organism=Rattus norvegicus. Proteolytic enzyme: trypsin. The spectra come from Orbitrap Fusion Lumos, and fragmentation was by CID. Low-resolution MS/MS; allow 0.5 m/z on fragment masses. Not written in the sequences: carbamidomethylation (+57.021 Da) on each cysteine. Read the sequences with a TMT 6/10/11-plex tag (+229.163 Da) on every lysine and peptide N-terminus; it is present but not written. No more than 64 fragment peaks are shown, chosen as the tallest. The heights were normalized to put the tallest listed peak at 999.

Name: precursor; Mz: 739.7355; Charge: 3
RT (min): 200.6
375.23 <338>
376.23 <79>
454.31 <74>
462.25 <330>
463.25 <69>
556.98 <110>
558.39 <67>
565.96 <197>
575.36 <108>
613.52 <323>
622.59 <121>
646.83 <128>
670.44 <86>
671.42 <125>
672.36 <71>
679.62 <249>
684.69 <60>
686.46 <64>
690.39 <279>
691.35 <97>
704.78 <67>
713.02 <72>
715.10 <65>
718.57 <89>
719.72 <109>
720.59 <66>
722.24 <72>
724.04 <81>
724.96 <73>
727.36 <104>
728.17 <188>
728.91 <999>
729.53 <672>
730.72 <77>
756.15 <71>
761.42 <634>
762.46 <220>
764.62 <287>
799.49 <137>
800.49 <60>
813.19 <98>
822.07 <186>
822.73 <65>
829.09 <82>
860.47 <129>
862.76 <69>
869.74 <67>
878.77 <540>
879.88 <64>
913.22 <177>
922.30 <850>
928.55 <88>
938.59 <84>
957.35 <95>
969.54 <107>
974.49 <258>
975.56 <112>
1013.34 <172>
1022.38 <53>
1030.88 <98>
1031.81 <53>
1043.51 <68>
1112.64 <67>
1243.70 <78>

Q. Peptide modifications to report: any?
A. Negative.

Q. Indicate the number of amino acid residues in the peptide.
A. It contains 18 residues.

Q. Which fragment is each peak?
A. 375.23 -> y3+, 376.23 -> y3+ iso1, 462.25 -> y4+, 463.25 -> y4+ iso1, 565.96 -> b8++, 575.36 -> y5+, 613.52 -> b9-H2O++, 622.59 -> b9++, 670.44 -> b10-H2O++, 671.42 -> b4+, 679.62 -> b10++, 690.39 -> y6+, 691.35 -> y6+ iso1, 728.91 -> b11++, 761.42 -> y7+, 762.46 -> y7+ iso1, 764.62 -> b12++, 799.49 -> b5+, 800.49 -> b5+ iso1, 860.47 -> y8+, 878.77 -> b14++, 913.22 -> b15-H2O++, 922.30 -> b15++, 928.55 -> b6+, 974.49 -> y9+, 975.56 -> y9+ iso1, 1043.51 -> b7+, 1112.64 -> b8-H2O+, 1243.70 -> b9+

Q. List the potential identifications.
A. SQLLQEDSLNVADLSSLR [0.99]

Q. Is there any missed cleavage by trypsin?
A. Zero.

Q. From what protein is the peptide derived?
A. Proteasome activator complex subunit 2 (Psme2, Q63798), residues 44 to 61; number of other genes with the same peptide: 1.

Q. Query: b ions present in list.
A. b4, b5, b6, b7, b8, b9, b10, b11, b12, b14 and b15.

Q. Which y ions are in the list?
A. y3, y4, y5, y6, y7, y8 and y9.